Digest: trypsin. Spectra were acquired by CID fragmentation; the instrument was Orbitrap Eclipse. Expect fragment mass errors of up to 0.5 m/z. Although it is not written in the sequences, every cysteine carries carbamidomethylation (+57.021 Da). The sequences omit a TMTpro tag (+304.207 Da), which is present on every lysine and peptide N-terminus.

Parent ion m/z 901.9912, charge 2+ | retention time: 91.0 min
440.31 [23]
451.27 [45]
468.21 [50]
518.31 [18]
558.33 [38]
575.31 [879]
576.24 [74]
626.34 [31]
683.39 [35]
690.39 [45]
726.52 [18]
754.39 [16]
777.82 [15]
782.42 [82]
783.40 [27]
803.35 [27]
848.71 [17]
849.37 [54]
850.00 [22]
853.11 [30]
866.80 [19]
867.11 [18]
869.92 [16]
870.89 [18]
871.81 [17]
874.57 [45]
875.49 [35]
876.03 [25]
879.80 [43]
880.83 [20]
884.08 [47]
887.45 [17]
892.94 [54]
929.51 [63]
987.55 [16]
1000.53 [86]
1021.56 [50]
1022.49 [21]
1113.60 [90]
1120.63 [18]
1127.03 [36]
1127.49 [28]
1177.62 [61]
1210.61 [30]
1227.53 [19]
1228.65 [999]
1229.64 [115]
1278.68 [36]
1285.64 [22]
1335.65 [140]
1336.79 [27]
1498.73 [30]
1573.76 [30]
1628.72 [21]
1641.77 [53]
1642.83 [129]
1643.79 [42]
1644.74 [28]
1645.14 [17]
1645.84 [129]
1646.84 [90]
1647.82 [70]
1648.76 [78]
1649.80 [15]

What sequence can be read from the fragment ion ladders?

With a charge of 2+, the precursor at m/z 901.9912 amounts to 1801.968 Da as a neutral molecule.

y-ion series, C-terminus onward, starting at 19.018 (water plus a proton):
y? 518.31: +499.29 = a stretch of undetermined residues
y? 575.31: +57.00 = G
y? 690.39: +115.08 = D
y? 803.35: +112.96 = L/I
y? 874.57: +71.22 = A
y? 1021.56: +146.99 = F
y? 1177.62: +156.06 = maybe R, or G + V; order not shown
y? 1278.68: +101.06 = T
y? 1335.65: +56.97 = G
From the final y ion to the whole peptide (MH+): 467.33 = Y with the terminal +304.21

From the N-terminus, the b series, with one proton (1.007) as its origin:
b1 468.21: +467.20 = Y with the terminal +304.21
b3 626.34: +158.13 = maybe A + S, or G + T; order not shown
b4 683.39: +57.05 = G
b5 782.42: +99.03 = V
b6 929.51: +147.09 = F
b7 1000.53: +71.02 = A
b8 1113.60: +113.07 = L/I
b9 1228.65: +115.05 = D
b10 1285.64: +56.99 = G
b? 1628.72: +343.08 = a stretch of undetermined residues
Subtracting water and the last b ion from MH+: 156.24 = R

Sequence with mass gaps: YGTGVFALDG[343.08]R. Read L as L or I.

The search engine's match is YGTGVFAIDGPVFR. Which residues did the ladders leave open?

343.08: PVF, 343.190 by calculation
Its calculated mass is 1801.969 Da, and the precursor gives 1801.968.

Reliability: very high, 99%
Peak labels: 518.31 is y4, 575.31 is y5, 690.39 is y6, 803.35 is y7, 874.57 is y8, 1021.56 is y9, 1177.62 is y11, 1278.68 is y12, 1335.65 is y13, 468.21 is b1, 626.34 is b3, 683.39 is b4, 782.42 is b5, 929.51 is b6, 1000.53 is b7, 1113.60 is b8, 1228.65 is b9, 1285.64 is b10, 1628.72 is b13, 558.33 is y5-NH3, 1210.61 is b9-H2O, 440.31 is a1, 892.94 is prec-H2O 2+, 576.24 is y5 13C, 783.40 is b5 13C, 1022.49 is y9 13C, 1229.64 is b9 13C, 1336.79 is y13 13C